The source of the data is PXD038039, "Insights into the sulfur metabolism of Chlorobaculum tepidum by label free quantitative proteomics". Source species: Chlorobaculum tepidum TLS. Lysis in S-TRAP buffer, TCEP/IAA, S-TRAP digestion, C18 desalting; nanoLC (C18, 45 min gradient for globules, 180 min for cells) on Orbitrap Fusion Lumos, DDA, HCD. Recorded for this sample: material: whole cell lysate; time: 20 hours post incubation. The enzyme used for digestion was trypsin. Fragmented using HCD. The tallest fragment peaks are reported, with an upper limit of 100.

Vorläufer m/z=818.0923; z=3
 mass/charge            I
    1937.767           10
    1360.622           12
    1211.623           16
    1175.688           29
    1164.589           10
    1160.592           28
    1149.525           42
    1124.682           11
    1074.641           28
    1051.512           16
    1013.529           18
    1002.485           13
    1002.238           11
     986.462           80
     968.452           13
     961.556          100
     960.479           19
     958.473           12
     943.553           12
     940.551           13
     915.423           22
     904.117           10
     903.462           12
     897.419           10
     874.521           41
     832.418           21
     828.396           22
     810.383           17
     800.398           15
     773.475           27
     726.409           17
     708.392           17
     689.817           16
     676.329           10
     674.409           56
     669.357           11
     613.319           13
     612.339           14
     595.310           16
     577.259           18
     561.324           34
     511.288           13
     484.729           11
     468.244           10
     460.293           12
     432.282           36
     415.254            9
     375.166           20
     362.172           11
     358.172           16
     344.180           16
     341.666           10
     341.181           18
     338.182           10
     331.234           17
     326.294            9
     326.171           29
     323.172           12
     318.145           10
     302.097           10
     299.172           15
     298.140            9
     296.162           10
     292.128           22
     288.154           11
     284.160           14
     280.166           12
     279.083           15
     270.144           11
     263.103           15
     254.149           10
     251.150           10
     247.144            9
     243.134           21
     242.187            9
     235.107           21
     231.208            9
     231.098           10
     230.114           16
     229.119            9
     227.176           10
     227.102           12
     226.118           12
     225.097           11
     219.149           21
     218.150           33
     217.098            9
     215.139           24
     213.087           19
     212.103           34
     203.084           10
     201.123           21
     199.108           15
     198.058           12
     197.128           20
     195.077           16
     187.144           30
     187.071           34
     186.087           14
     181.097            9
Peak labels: y2 +AK = 218.150; y3 +L = 331.234; y4 +T = 432.282; y5 +E = 561.324; y6 +L = 674.409; y7 +V = 773.475; y8 +T = 874.521; y9 +S = 961.556; y10 +L = 1074.641; y11 +T = 1175.688; b2 +GE = 187.071; b8 = 828.396; b9 +S = 915.423; b10 +A = 986.462; b11 +Y = 1149.525; b13^2 +QT = 689.817; y2-NH3 = 201.123; y4-NH3 = 415.254; y9-H2O = 943.553; b8-H2O = 810.383; b9-H2O = 897.419; b10-H2O = 968.452; b10-H2O^2 = 484.729; b13-H2O = 1360.622; b19-NH3^2 = 1002.485; a8 = 800.398; a10 = 958.473; int. TL-CO = 187.144; int. TL-H2O = 197.128; int. QT-H2O = 212.103; int. PD = 213.087; int. TL = 215.139; int. QT = 230.114; int. ET = 231.098; int. AY = 235.107; int. KL = 242.187; int. LE = 243.134; int. STV-H2O = 270.144; int. STV = 288.154; int. YQ = 292.128; int. LET-H2O = 326.171; int. PDK = 341.181; int. LET = 344.180; int. PDKLSA = 612.339
Peptide candidates:
1. GEMGPDKLSAYQTLSTVLETLAK (very high, 99%)
Modified residues: none; Molecular formula: C107H178N26O37S; Calculated monoisotopic mass: 2451.2567 Da; Backbone bonds with an ion: 15 of 22; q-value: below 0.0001; Protein match: Isoleucine--tRNA ligase (ileS, Q8KFL5); Protein positions: 764-786